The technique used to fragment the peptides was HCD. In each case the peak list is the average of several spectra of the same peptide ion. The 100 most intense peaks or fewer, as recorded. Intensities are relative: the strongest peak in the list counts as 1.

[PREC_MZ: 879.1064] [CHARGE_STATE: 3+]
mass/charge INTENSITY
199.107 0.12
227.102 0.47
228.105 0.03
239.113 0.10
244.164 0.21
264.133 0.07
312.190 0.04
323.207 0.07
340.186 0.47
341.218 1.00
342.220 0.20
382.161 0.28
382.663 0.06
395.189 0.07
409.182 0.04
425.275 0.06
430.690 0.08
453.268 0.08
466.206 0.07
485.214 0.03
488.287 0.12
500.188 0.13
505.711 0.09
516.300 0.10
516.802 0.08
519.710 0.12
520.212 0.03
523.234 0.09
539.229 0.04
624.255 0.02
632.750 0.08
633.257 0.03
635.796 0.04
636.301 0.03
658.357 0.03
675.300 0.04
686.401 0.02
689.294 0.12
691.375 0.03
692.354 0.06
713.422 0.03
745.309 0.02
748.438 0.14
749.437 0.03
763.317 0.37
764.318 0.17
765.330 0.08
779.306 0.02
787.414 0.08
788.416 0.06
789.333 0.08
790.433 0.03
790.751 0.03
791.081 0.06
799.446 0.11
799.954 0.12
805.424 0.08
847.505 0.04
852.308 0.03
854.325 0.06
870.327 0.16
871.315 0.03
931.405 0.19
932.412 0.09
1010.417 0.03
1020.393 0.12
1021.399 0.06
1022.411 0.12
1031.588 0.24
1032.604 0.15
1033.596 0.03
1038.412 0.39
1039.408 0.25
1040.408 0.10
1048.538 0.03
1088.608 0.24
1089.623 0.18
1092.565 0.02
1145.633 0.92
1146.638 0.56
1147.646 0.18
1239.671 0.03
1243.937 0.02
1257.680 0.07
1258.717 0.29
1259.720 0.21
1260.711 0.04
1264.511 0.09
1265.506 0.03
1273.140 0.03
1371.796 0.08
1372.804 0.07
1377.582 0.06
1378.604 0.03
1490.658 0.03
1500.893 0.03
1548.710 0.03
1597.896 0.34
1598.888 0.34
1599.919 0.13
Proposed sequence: THTC[Carbamidomethyl]PP[Oxidation]C[Carbamidomethyl]PAPELLGGPSVFLFPPK
How sure: 70%
Next best: THTC[Carbamidomethyl]P[Oxidation]PC[Carbamidomethyl]PAPELLGGPSVFLFPPK (15%); THTC[Carbamidomethyl]PPC[Carbamidomethyl]P[Oxidation]APELLGGPSVFLFPPK (10%)
Positional isomers that this scan does not fully resolve.
Marked peaks for the first candidate: 341.22 is y3, 1145.63 is y11, 1146.64 is y11 isotope, 340.19 is internal PEL, 227.10 is internal PE, 1038.41 is b9, 1597.90 is y15, 1598.89 is y15 isotope, 1258.72 is y12, 1039.41 is b9 isotope, 1088.61 is y10, 1031.59 is y9, 244.16 is y2, 1259.72 is y12 isotope, 342.22 is y3 isotope, 1089.62 is y10 isotope, 1147.65 is y11 2nd isotope, 870.33 is b7, 1032.60 is y9 isotope, 748.44 is y6, 500.19 is b4, 799.95 is y15^2+ isotope, 488.29 is y4, 1020.39 is b9-H2O, 199.11 is internal PE-CO, 689.29 is b12^2+, 519.71 is b9^2+, 799.45 is y15^2+, 516.30 is y9^2+, 239.11 is b2, 1040.41 is b9 2nd isotope, 1264.51 is b11, 516.80 is y9^2+ isotope, 1371.80 is y13, 632.75 is b11^2+, 453.27 is internal PELL, 395.19 is internal PAPE, 323.21 is y3-H2O, 1372.80 is y13 isotope, 1021.40 is b9-H2O isotope, 1377.58 is b12, 539.23 is internal PP[Oxidation]C[Carbamidomethyl]PA, 1260.71 is y12 2nd isotope, 847.51 is y7, 1265.51 is b11 isotope, 520.21 is b9^2+ isotope, 749.44 is y6 isotope, 1033.60 is y9 2nd isotope, 228.11 is internal PE isotope, 633.26 is b11^2+ isotope, 691.38 is internal PSVFLF, 790.43 is y15-H2O^2+, 1010.42 is a9, 1490.66 is b13, 1378.60 is b12 isotope, 852.31 is b7-H2O, 686.40 is y13^2+